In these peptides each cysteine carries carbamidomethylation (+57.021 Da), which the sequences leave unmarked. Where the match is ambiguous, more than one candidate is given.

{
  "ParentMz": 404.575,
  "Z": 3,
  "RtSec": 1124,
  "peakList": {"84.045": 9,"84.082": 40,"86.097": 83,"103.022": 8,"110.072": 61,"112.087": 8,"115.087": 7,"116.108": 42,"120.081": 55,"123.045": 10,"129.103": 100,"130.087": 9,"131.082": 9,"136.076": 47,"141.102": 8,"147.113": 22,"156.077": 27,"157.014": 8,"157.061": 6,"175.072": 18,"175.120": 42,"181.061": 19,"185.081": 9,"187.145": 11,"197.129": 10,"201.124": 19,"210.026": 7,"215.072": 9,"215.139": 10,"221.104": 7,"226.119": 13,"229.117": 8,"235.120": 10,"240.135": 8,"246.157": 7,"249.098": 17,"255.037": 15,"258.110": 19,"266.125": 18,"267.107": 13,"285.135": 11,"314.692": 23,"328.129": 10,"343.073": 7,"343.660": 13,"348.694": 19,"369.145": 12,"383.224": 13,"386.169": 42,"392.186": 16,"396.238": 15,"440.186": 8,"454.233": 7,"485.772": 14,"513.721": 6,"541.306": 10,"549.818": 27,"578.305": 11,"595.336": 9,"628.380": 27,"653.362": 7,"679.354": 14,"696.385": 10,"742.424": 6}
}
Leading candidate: IKDLNPQQKK (prob. 99%)
Formula: C53H94N16O16
Matched intensity: 31%
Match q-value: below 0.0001
Protein: Uncharacterized protein (Esi_0020_0174, D8LI04)
Protein positions: 110-119
Taxon: Ectocarpus siliculosus
Measured neutral mass: 1210.703 Da
Peaks accounted for: immonium Q-NH3 at 84.045, immonium K-NH3 at 84.082, immonium L/I at 86.097, y1-H2O at 129.103, y1-NH3 at 130.087, y1 at 147.113, y5^2 at 314.692, y8^2 at 485.772, y9-NH3^2 at 541.306, y9^2 at 549.818, y5 at 628.380, y6 at 742.424

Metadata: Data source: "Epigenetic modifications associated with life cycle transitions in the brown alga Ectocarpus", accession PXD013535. Sampled organism(s): Ectocarpus siliculosus. Sample details: strain: Ec32; material: histones from isolated nuclei; extract: acid-extracted histones, SDS-PAGE gel band, protease digest. The protein sample was treated with trypsin for digestion. The peptide ions were fragmented by HCD; the mass spectrometer was Q Exactive HF-X.